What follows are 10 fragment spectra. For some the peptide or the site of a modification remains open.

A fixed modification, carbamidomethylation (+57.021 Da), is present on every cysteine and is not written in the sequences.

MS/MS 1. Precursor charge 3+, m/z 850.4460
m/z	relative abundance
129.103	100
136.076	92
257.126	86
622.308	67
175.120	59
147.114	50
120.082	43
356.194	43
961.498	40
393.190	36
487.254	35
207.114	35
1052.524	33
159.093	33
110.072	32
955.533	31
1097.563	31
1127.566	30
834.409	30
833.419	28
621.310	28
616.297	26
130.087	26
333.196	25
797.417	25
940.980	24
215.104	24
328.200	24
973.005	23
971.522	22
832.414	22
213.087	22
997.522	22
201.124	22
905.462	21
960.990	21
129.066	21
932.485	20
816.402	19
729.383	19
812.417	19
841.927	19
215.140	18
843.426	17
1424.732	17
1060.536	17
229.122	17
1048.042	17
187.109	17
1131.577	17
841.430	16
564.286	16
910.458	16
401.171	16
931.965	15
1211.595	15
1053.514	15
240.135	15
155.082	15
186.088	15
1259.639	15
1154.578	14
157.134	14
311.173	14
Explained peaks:
147.114 → y1
333.196 → y2
971.522 → y8
1424.732 → y13
812.417 → y16++
940.980 → y18++
997.522 → y19++
1048.042 → y20++
1097.563 → y21++
129.066 → b2
257.126 → b3
356.194 → b4
129.103 → y1-H2O
130.087 → y1-NH3
931.965 → y18-H2O++
328.200 → a4
186.088 → int. GAG
110.072 → H immonium
159.093 → W immonium
Suggested sequence: AGQVVTIWAAGAGATHSPP(ox)TDLVWK
Confidence in the match: 10%
Not ruled out: AGQVVTIWAAGAGATHSP(ox)PTDLVWK, 10%; AGQVVTIWAAGAGATH(ox)SPPTDLVWK, 10%; another sequence or form, 70%

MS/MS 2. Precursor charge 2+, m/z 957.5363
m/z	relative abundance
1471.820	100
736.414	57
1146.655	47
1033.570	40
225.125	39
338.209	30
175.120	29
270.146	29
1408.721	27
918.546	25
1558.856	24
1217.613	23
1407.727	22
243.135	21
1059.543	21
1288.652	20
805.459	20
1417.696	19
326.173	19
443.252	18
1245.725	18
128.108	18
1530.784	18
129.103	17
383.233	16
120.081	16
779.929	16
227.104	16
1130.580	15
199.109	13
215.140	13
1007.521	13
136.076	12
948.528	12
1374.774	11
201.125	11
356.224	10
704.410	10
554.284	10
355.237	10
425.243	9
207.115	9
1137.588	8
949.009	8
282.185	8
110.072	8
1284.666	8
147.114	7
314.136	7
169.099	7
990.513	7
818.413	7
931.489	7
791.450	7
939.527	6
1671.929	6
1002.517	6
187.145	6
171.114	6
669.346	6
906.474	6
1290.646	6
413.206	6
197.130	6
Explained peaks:
175.120 → y1
704.410 → y6
805.459 → y7
918.546 → y8
1033.570 → y9
1146.655 → y10
1245.725 → y11
1374.774 → y12
1471.820 → y13
736.414 → y13++
1558.856 → y14
779.929 → y14++
1671.929 → y15
243.135 → b2
356.224 → b3
443.252 → b4
669.346 → b6
225.125 → b2-H2O
338.209 → b3-H2O
425.243 → b4-H2O
128.108 → a1
215.140 → a2
948.528 → prec-H2O++
199.109 → int. PE-CO
201.125 → int. SL
227.104 → int. PE
314.136 → int. SPE
326.173 → int. PEV
413.206 → int. SPEV
554.284 → int. PEVLD
Suggested sequence: (ac)-LSLSPEVLDLTSNSLKR
Confidence in the match: 85%
Not ruled out: another sequence or form, 15%
Error: +5.8 ppm
Share of listed intensity explained: 62%
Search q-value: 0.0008
Source protein: Laminin subunit alpha-3 (LAMA3, Q16787)
Order not fixed by the main ion series: L1-S2, S12-K16

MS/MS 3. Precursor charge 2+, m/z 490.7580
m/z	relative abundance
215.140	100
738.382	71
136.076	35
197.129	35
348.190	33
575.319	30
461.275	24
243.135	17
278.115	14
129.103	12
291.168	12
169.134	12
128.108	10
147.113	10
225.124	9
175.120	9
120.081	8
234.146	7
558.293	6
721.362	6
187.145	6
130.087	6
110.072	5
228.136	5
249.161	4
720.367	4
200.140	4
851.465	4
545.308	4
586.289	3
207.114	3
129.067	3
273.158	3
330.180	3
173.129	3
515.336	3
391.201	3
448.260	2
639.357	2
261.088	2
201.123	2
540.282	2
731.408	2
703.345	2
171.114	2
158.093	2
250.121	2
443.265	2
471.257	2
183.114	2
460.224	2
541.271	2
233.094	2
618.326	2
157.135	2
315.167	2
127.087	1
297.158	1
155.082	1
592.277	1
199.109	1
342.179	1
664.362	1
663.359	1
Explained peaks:
147.113 → y1
234.146 → y2
291.168 → y3
348.190 → y4
461.275 → y5
575.319 → y6
738.382 → y7
851.465 → y8
243.135 → b2
129.103 → y1-H2O
130.087 → y1-NH3
273.158 → y3-H2O
330.180 → y4-H2O
443.265 → y5-H2O
558.293 → y6-NH3
720.367 → y7-H2O
721.362 → y7-NH3
225.124 → b2-H2O
215.140 → a2
171.114 → int. LG
200.140 → int. NL-CO
228.136 → int. NL
250.121 → int. YN-CO
278.115 → int. YN
315.167 → int. LGGS
342.179 → int. NLGG
391.201 → int. LYN
136.076 → Y immonium
Suggested sequence: (ac)-SLYNLGGSK
Confidence in the match: 85%
Not ruled out: another sequence or form, 15%
Error: +4.1 ppm
Share of listed intensity explained: 75%
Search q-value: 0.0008
Source protein: Keratin, type II cytoskeletal 5 (KRT5, P13647)
Order not fixed by the main ion series: none

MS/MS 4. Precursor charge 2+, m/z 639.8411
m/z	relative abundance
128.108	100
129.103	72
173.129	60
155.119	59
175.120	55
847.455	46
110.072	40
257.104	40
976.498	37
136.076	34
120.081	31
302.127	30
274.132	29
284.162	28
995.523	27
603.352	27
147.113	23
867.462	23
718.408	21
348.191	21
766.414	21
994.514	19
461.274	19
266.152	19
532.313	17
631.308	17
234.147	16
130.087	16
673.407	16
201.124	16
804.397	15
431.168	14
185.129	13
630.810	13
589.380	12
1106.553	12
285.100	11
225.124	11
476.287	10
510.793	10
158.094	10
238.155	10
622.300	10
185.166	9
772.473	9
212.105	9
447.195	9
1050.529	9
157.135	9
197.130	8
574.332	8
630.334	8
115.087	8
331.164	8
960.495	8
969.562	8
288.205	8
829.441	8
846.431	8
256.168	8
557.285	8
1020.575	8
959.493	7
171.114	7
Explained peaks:
147.113 → y1
234.147 → y2
348.191 → y3
461.274 → y4
532.313 → y5
603.352 → y6
766.414 → y7
867.462 → y8
995.523 → y9
284.162 → b2
129.103 → y1-H2O
130.087 → y1-NH3
331.164 → y3-NH3
1106.553 → y10-NH3
266.152 → b2-H2O
128.108 → a1
256.168 → a2
136.076 → Y immonium
Suggested sequence: (ac)-LQQTYAALNSK
Confidence in the match: 90%
Not ruled out: none
Error: +4.8 ppm
Share of listed intensity explained: 38%
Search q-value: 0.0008
Source protein: Ras GTPase-activating-like protein IQGAP1 (IQGAP1, P46940)
Order not fixed by the main ion series: L1-Q2

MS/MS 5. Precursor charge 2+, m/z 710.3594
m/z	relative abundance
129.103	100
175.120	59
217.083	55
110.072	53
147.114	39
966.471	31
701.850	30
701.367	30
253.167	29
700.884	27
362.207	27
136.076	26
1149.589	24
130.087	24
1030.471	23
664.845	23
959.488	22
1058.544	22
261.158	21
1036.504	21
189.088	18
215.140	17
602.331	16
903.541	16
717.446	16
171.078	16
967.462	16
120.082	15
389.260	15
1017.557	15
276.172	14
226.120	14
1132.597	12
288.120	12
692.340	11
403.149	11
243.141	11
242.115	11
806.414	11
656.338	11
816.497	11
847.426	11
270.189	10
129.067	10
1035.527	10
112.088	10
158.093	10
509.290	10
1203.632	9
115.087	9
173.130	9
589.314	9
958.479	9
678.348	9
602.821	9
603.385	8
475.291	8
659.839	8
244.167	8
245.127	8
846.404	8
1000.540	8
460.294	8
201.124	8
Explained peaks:
147.114 → y1
261.158 → y2
362.207 → y3
475.291 → y4
603.385 → y5
816.497 → y7
903.541 → y8
509.290 → y9++
1132.597 → y10
1203.632 → y11
602.331 → y11++
659.839 → y12++
217.083 → b2
288.120 → b3
403.149 → b4
129.103 → y1-H2O
130.087 → y1-NH3
1000.540 → y9-NH3
189.088 → a2
701.850 → prec-NH3++
Suggested sequence: TDADNSVNKLTNK
Confidence in the match: 99%
Not ruled out: none
Error: +2.9 ppm
Share of listed intensity explained: 38%
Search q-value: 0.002
Source protein: Laminin subunit alpha-3 (LAMA3, Q16787)
Order not fixed by the main ion series: V7-N8

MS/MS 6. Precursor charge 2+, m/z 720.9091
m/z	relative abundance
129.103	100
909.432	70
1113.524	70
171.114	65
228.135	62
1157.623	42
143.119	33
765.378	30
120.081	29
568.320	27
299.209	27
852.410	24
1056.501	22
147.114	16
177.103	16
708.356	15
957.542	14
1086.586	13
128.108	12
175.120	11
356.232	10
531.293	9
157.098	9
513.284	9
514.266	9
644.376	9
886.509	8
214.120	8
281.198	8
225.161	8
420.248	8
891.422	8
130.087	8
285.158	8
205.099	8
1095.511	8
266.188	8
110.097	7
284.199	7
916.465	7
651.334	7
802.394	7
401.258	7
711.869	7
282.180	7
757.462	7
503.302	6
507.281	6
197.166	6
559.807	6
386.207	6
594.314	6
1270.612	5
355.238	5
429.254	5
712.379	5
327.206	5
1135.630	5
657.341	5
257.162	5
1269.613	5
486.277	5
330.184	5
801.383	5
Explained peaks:
147.114 → y1
531.293 → y4
644.376 → y5
757.462 → y6
886.509 → y7
957.542 → y8
1086.586 → y9
1157.623 → y10
284.199 → b2
355.238 → b3
129.103 → y1-H2O
130.087 → y1-NH3
257.162 → y2-H2O
386.207 → y3-NH3
513.284 → y4-H2O
514.266 → y4-NH3
266.188 → b2-H2O
128.108 → a1
Suggested sequence: (ac)-LKAEAELLQQQK
Confidence in the match: 70%
Not ruled out: LK(ac)AEAELLQQQK, 15%
Source protein: Plectin (PLEC, Q15149)

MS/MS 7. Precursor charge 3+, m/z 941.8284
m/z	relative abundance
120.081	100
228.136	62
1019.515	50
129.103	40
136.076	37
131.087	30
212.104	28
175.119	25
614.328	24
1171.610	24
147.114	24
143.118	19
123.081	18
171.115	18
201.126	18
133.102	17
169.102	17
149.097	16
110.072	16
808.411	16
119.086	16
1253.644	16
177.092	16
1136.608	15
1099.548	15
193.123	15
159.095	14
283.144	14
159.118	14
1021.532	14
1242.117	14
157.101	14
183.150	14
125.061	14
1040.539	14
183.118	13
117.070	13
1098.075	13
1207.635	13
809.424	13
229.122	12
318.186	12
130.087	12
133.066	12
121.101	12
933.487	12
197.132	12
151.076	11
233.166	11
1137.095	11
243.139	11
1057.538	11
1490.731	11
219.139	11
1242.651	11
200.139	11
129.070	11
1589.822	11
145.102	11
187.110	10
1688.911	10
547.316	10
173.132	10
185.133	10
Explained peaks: none
Suggested sequence: unidentified

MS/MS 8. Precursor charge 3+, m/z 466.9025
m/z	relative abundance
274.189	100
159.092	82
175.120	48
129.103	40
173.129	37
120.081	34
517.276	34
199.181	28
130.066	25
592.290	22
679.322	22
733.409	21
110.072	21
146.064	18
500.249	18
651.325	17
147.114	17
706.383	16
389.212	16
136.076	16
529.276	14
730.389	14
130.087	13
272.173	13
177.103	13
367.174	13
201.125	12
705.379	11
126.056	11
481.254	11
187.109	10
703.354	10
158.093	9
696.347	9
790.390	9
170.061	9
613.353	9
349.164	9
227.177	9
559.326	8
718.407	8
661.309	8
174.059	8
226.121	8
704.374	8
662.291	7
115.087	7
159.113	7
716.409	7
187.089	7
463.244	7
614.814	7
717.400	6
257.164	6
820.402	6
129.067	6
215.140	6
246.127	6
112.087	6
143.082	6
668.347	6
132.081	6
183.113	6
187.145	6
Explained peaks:
175.120 → y1
274.189 → y2
389.212 → y3
517.276 → y4
703.354 → y5
790.390 → y6
614.814 → y10++
481.254 → b4
696.347 → b6
158.093 → y1-NH3
257.164 → y2-NH3
500.249 → y4-NH3
367.174 → b3-NH3
463.244 → b4-H2O
592.290 → b5-NH3
679.322 → b6-NH3
143.082 → a1
668.347 → a6
226.121 → int. PQ
112.087 → R-NH3 immonium
159.092 → W immonium
Suggested sequence: (ac)-QGRPQSWQDVR
Confidence in the match: 85%
Not ruled out: another sequence or form, 15%
Error: +4.0 ppm
Share of listed intensity explained: 44%
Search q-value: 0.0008
Source protein: Laminin subunit beta-3 (LAMB3, Q13751)
Order not fixed by the main ion series: G2-P4

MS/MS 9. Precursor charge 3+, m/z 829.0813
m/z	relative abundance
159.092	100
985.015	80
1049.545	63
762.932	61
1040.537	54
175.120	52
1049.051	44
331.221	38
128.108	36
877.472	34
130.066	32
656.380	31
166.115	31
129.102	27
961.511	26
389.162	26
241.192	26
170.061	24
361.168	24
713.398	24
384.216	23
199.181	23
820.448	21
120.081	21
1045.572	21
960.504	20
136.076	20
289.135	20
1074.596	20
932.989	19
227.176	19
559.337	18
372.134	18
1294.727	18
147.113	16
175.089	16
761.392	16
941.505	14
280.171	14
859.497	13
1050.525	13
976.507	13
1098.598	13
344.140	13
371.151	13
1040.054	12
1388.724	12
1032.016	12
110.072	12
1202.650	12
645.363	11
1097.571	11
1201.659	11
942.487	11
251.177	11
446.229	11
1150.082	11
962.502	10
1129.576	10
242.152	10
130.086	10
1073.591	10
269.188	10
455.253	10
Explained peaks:
175.120 → y1
331.221 → y2
166.115 → y2++
559.337 → y4
280.171 → y4++
656.380 → y11++
713.398 → y12++
762.932 → y13++
820.448 → y14++
877.472 → y15++
941.505 → y16++
985.015 → y17++
1049.051 → y18++
1150.082 → y19++
389.162 → b2
1098.598 → y9-NH3
1294.727 → y11-NH3
932.989 → y16-NH3++
976.507 → y17-NH3++
1040.537 → y18-NH3++
371.151 → b2-H2O
361.168 → a2
242.152 → int. LQ
159.092 → W immonium
1049.545 → y18++ iso1
Suggested sequence: WW(ox)QSQNDVNPVSLQLDLDRR
Confidence in the match: 90%
Not ruled out: none
Error: +3.0 ppm
Share of listed intensity explained: 56%
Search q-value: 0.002
Source protein: Laminin subunit beta-3 (LAMB3, Q13751)
Order not fixed by the main ion series: P10-D16, L17-D18

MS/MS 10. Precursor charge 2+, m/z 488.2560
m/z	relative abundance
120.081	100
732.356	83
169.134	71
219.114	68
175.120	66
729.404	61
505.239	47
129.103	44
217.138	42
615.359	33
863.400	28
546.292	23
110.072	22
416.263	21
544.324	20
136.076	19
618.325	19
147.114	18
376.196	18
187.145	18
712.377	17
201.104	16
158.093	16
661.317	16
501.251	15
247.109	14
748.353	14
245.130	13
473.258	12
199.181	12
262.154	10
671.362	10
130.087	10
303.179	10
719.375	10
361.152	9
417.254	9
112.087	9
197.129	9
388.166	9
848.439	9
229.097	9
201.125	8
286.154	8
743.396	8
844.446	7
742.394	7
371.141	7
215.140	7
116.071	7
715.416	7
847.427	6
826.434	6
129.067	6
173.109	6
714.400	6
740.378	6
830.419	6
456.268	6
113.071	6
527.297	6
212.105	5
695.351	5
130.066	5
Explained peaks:
175.120 → y1
303.179 → y2
416.263 → y3
544.324 → y4
615.359 → y5
729.404 → y6
247.109 → b2
361.152 → b3
158.093 → y1-NH3
286.154 → y2-NH3
527.297 → y4-NH3
712.377 → y6-NH3
229.097 → b2-H2O
219.114 → a2
112.087 → R-NH3 immonium
120.081 → F immonium
Suggested sequence: (ac)-GFNAQLQR
Confidence in the match: 80%
Not ruled out: another sequence or form, 20%

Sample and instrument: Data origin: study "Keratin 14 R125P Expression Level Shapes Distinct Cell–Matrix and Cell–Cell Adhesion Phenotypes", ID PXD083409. Taxon: Homo sapiens. Cells grown 72 h, crosslinked with DTBP, lysed in RIPA, cell bodies washed off, adhesion complexes scraped, acetone-precipitated, in-gel trypsin digested; nanoLC-MS/MS (UltiMate 3000, Q Exactive HF, 60 min gradient), Mascot/Scaffold spectral counting. Experimental condition: material: integrin adhesion complexes from keratinocytes; time: 72 h culture; extract: DTBP-crosslinked integrin adhesion complex isolation, in-gel trypsin digestion. Digestion protease: trypsin. Source instrument: Q Exactive HF.